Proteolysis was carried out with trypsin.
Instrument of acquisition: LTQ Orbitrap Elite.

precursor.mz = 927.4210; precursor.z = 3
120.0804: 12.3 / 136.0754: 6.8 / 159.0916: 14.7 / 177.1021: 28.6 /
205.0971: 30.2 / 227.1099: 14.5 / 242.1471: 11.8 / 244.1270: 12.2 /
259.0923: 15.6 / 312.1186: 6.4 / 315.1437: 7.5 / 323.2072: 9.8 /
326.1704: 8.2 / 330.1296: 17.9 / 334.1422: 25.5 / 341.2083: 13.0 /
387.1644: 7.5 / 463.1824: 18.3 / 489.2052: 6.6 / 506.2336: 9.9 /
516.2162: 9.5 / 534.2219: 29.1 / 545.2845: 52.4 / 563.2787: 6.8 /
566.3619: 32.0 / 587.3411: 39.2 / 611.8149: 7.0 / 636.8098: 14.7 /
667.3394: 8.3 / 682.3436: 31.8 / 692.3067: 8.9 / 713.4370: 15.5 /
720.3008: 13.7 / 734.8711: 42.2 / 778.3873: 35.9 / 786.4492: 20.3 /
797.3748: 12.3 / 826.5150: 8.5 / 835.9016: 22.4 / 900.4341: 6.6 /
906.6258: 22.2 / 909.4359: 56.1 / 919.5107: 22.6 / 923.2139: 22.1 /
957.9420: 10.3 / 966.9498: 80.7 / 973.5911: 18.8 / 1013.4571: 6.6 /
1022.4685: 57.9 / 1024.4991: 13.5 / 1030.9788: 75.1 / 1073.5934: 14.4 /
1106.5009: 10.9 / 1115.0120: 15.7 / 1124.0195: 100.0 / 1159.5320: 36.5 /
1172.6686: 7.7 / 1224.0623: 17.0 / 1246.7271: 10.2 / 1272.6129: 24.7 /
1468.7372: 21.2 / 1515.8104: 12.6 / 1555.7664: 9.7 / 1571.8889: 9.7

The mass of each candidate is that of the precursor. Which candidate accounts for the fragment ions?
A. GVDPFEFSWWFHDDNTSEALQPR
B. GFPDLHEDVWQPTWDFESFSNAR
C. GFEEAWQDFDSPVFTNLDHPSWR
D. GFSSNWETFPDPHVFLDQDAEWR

GFEEAWQDFDSPVFTNLDHPSWR, candidate C. Matched b and y ions: 0 for A, 1 for B, 23 for C and 1 for D.

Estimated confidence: almost certain
Peak identities:
y18^2	1124.0195
y16^2	966.9498
y17^2	1030.9788
y17-NH3^2	1022.4685
y15^2	909.4359
y4	545.2845
y12^2	734.8711
y19^2	1159.5320
y13^2	778.3873
y5	682.3436
b2	205.0971
b5	534.2219
a2	177.1021
b3	334.1422
y10	1272.6129
y14^2	835.9016
y12	1468.7372
b4	463.1824
int(EEA)	330.1296
y20^2	1224.0623
y18-H2O^2	1115.0120
int(EE)	259.0923
y10^2	636.8098
Imm-W	159.0916
b6	720.3008
y8	1024.4991
Imm-F	120.0804
y6	797.3748
y16-H2O^2	957.9420
y13	1555.7664
a6	692.3067
int(WQ)	315.1437
int(EAW)	387.1644
y9^2	563.2787
y15-H2O^2	900.4341
int(EEA-H2O)	312.1186